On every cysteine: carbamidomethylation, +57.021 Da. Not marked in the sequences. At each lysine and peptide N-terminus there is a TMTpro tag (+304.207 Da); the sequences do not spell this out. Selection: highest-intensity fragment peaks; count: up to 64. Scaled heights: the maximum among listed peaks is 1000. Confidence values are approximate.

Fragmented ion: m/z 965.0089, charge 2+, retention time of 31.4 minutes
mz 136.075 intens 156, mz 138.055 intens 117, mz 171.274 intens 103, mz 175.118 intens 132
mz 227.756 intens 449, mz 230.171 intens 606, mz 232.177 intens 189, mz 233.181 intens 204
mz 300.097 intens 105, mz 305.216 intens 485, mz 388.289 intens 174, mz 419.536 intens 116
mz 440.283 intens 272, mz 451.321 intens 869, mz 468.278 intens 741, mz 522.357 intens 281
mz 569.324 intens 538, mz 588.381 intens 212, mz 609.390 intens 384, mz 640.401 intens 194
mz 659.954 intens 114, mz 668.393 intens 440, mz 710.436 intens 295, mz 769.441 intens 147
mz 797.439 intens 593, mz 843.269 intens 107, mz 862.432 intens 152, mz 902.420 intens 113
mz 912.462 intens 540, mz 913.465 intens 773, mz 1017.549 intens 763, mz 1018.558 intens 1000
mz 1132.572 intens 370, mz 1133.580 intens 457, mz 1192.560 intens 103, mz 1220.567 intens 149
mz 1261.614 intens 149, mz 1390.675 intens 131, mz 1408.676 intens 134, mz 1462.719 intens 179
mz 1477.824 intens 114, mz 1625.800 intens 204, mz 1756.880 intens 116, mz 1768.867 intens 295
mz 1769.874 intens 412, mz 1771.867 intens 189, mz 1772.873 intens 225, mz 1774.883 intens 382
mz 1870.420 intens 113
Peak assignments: 136.08 -> immonium Y; 305.22 -> cleaved tag; 440.28 -> a(1); 451.32 -> y(1); 468.28 -> b(1); 522.36 -> y(2); 569.32 -> b(2); 609.39 -> y(3); 640.40 -> a(3); 668.39 -> b(3); 710.44 -> y(4); 769.44 -> a(4); 797.44 -> b(4); 912.46 -> b(5); 1017.55 -> y(7); 1132.57 -> y(8); 1133.58 -> y(8) 13C; 1261.61 -> y(9)
Putative IDs:
#1 YTVEN[Deamidated]GYSTSAK | 99%
Chemical formula: C73[13C]14H135N15[15N]4O29; Explained intensity: 51%; Taxon: Homo sapiens; Measured neutral mass: 1928.003 Da

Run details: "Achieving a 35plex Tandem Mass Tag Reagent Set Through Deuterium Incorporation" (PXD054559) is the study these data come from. Sample species: Homo sapiens. Recorded for this sample: material: cells. The proteins underwent trypsin digestion. Fragmentation = HCD.